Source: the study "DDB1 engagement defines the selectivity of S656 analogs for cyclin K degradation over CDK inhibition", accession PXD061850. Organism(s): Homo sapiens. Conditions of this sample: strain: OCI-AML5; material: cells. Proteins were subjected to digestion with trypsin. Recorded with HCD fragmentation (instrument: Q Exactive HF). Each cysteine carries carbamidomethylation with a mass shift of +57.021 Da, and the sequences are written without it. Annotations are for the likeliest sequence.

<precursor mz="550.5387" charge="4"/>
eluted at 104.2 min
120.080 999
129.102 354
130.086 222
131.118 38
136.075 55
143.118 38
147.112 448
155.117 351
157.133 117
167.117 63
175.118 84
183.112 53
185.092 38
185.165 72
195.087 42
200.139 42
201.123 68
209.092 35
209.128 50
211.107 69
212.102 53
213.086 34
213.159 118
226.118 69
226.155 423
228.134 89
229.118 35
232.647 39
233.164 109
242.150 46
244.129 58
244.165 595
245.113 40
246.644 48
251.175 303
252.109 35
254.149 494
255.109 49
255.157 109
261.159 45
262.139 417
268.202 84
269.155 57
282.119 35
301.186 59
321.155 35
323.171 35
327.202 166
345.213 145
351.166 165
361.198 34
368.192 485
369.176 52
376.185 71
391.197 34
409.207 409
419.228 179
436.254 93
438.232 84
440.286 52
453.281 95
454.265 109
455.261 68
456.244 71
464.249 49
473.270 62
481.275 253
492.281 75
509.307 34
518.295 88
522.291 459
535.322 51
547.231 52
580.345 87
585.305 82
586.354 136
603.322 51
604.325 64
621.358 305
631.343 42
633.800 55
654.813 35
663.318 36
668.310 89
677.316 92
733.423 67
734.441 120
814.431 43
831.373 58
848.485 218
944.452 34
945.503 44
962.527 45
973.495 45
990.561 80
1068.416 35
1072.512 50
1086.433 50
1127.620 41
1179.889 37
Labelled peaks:
| m/z | ion |
|---|---|
| 120.080 | immonium F |
| 129.102 | y1-H2O |
| 130.086 | y1-NH3 |
| 147.112 | y1 |
| 226.155 | y2-H2O |
| 228.134 | y4-H2O²⁺ |
| 244.165 | y2 |
| 251.175 | b2-NH3 |
| 268.202 | b2 |
| 282.119 | int HGS |
| 327.202 | y3-H2O |
| 345.213 | y3 |
| 419.228 | y11³⁺ |
| 436.254 | b4-H2O |
| 454.265 | b4 |
| 455.261 | y4-H2O |
| 456.244 | y4-NH3 |
| 473.270 | y4 |
| 585.305 | b5 |
| 586.354 | y5 |
| 633.800 | b11²⁺ |
| 668.310 | b12-H2O²⁺ |
| 677.316 | b12²⁺ |
| 733.423 | y6 |
| 831.373 | b7 |
| 944.452 | b8 |
| 990.561 | y9 |
| 1072.512 | b9 |
| 1127.620 | y10 |
Best candidate: (+26)-LKGEMMDLQHGSLFLQTPK
Est. probability: 0.85
PTMs: an acetaldehyde adduct on the N-terminus; Theoretical neutral mass: 2198.1228 Da; Matched intensity: 43%; Backbone bonds with an ion: 15 of 18; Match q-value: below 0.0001; Protein: L-lactate dehydrogenase B chain (LDHB, P07195); Organism: Homo sapiens; Neutral mass: 2198.126 Da